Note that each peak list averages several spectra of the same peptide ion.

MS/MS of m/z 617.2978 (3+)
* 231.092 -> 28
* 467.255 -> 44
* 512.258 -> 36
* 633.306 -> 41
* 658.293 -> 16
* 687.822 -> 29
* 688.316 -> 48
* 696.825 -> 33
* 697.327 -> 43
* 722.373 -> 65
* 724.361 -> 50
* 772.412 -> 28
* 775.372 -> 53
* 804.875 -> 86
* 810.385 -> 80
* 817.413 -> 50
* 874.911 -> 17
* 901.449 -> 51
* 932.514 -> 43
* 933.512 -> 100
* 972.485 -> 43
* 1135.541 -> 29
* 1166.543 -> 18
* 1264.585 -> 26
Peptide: TEAGVQEYAEFLHMPK
Estimated confidence: 0.99
Mods: none; Molecular formula: C83H124N20O26S; Matched intensity: 46%; Cleavages seen: 9 of 15; Stretches of unproven order: A3-V5, F11-L12, H13-K16
Fragment annotation:
m/z 512.26: y4
m/z 772.41: y6
m/z 901.45: y7
m/z 972.49: y8
m/z 1135.54: y9
m/z 1264.59: y10
m/z 696.83: y11²⁺
m/z 810.39: y14²⁺
m/z 874.91: y15²⁺
m/z 231.09: b2
m/z 687.82: y11-H2O²⁺
m/z 688.32: y11-NH3²⁺
m/z 697.33: y11²⁺ isotope

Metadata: Biological source: Zea mays. Peptides were fragmented with CID.